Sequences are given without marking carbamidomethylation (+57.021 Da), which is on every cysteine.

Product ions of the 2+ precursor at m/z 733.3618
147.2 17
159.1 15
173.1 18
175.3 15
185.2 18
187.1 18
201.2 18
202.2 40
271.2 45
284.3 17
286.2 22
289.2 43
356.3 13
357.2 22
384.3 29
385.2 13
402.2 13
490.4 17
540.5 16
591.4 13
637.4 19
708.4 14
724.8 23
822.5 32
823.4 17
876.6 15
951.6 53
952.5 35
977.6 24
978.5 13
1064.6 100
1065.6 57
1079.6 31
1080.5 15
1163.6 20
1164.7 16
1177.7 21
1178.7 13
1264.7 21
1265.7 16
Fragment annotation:
  147.2 y1
  185.2 b2-NH3
  202.2 b2
  271.2 b3-H2O
  289.2 b3
  384.3 b4-H2O
  402.2 b4
  490.4 y4
  637.4 y5
  708.4 y6
  822.5 y7
  823.4 y7 iso1
  951.6 y8
  952.5 y8 iso1
  1064.6 y9
  1065.6 y9 iso1
  1177.7 y10
  1178.7 y10 iso1
  1264.7 y11
  1265.7 y11 iso1
Candidate sequences:
#1 SNSILENAFEDVK (confidence 99%)
PTMs: none
Molecular formula: C63H100N16O24
Theoretical neutral mass: 1464.7096 Da
Explained intensity: 63%
Backbone bonds with an ion: 9 of 12
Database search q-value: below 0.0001
Observed mass: 1464.709 Da

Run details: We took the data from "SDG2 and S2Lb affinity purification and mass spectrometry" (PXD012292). The material is from Arabidopsis thaliana. Affinity purification-mass spectrometry was used to identify proteins interacting with the Arabidopsis histone H3K4 methyltransferase SDG2 and the COMPASS-like subunit S2Lb. Immunoprecipitates from myc-SDG2 and S2Lb-GFP expressing seedlings were compared with wild-type seedling controls across biological replicates. Protein digestion was performed with trypsin. Spectrometer: Orbitrap Fusion. Fragments were measured at unit resolution, so match them within 0.5 m/z.